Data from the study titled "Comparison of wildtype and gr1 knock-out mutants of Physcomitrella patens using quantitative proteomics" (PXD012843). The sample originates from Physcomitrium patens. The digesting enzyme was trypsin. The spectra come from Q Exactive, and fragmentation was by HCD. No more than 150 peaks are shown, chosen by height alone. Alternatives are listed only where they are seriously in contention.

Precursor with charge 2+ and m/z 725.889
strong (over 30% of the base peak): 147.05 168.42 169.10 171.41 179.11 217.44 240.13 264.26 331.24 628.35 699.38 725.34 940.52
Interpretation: APAAEALQAPVEQR, probable, 90%
PTMs: none; Formula: C62H103N19O21; Theoretical neutral mass: 1449.7576 Da; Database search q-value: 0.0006; Protein match: Uncharacterized protein (LOC112296138, A9SRU7); Precursor neutral mass: 1449.763 Da
Matched peaks: 240.13: b3; 940.52: y8; 628.35: y5; 699.38: y6; 169.10: b2